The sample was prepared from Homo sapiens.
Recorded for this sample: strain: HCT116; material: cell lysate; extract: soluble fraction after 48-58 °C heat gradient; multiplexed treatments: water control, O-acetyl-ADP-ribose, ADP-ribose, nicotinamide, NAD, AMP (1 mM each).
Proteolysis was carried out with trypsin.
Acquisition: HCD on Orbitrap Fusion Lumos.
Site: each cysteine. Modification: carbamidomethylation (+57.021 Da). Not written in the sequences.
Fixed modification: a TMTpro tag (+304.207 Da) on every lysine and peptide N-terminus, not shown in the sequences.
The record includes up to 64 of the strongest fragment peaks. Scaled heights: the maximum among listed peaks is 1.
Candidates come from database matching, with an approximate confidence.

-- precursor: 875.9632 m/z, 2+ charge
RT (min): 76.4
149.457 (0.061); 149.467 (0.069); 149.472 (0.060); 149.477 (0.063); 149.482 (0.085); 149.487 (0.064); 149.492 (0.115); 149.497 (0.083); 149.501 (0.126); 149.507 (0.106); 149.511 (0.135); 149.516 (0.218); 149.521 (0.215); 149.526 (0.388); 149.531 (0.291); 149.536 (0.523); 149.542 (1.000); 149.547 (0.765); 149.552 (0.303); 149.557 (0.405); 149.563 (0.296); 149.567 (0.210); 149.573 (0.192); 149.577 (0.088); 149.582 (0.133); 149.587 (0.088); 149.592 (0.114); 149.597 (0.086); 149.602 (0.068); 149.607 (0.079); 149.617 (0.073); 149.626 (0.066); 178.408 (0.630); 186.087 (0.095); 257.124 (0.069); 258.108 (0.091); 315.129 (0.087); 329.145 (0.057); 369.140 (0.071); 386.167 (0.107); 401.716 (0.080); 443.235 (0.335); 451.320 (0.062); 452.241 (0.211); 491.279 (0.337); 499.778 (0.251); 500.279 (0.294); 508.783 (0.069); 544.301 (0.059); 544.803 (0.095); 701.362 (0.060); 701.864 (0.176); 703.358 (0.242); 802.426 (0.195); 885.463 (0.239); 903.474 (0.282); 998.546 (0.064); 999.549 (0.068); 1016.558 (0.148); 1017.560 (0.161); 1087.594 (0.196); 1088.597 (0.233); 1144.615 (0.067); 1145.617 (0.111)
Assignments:
ion	m/z
b2 +AD	491.279
b4 +PD	703.358
b5 +V	802.426
b6 +T	903.474
b7 +L	1016.558
b8 +A	1087.594
b9 +G	1144.615
b6-H2O	885.463
b7-H2O	998.546
b7-H2O isotope	999.549
b7 isotope	1017.560
b8 isotope	1088.597
Hits: {"ADPDVTLAGQEAIF": "very likely"}
PTMs: only the fixed ones | Formula: C72[13C]7H124N16[15N]2O26 | Theoretical neutral mass: 1749.9110 Da | Protein: DNA polymerase epsilon subunit 4 (POLE4, Q9NR33) | Protein's organism: Homo sapiens | Measured neutral mass: 1749.912 Da | Termini: one end was not made by the enzyme